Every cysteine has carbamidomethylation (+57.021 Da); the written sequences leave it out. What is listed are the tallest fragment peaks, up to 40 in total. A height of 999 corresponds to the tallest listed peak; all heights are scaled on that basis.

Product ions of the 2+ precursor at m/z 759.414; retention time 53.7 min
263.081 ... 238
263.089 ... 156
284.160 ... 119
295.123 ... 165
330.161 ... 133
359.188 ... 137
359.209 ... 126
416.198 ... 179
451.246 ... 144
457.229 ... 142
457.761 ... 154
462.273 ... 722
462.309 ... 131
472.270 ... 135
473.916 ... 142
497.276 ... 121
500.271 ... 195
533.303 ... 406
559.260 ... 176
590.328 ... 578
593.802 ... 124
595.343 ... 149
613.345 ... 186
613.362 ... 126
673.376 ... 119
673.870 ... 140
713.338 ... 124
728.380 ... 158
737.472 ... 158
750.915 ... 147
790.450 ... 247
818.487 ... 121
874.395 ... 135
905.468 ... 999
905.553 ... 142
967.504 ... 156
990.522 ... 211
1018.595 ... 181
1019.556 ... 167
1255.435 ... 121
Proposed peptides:
  TAVDLLDSLGAPAFK: 99%
PTMs: none
Molecular formula: C69H112N16O22
Backbone bonds with an ion: 7 of 14
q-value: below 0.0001
Organism: Caulobacter vibrioides
Precursor neutral mass: 1516.813 Da
Termini: one end was not made by the enzyme
Order taken from the database: T1-A2, V3-L5, S8-L9, P12-K15
Peak assignments:
* 457.229 = DLLD internal
* 462.273 = y4
* 500.271 = b5
* 533.303 = y5
* 590.328 = y6
* 595.343 = b6-H2O
* 613.362 = b6
* 673.376 = y13++
* 728.380 = b7
* 750.915 = precursor-NH3++
* 790.450 = y8
* 905.468 = y9
* 967.504 = b10-H2O

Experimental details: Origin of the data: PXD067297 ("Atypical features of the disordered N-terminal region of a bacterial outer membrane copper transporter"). Sample: Caulobacter vibrioides NA1000. Proteolysis: trypsin. The mass spectrometer was timsTOF Pro.